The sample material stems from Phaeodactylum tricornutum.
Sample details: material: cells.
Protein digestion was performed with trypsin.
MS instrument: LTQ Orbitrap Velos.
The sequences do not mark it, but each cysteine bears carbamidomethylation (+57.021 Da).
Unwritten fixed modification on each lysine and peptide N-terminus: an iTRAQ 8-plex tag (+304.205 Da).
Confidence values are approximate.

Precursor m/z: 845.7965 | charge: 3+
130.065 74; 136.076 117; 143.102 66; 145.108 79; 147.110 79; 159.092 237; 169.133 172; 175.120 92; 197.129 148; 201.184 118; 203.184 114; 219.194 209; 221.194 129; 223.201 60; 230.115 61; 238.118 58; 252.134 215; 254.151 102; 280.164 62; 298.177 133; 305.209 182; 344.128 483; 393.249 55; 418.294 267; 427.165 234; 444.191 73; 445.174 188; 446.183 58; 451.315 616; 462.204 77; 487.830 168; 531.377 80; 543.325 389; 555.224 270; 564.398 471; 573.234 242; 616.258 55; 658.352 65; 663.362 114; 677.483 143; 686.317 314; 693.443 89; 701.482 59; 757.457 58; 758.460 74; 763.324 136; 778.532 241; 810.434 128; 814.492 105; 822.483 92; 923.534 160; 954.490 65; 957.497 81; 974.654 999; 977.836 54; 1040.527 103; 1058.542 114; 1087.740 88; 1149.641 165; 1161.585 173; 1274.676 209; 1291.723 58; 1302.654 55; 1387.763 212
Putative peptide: SVGDFFTWGPTLTEELK
Match confidence: secure, 99%
Lower-ranked matches: none close
Formula: C104[13C]14H179N25[15N]2O34
Calculated mass: 2534.3518 Da
Organism: Phaeodactylum tricornutum
Assignments: {"159.09": "imm W", "305.21": "tag ion", "451.32": "y(1)", "564.40": "y(2)", "663.36": "b(4)", "693.44": "y(3)", "810.43": "b(5)", "822.48": "y(4)", "923.53": "y(5)", "957.50": "b(6)", "1040.53": "b(7)-H2O", "1058.54": "b(7)", "1291.72": "y(9)"}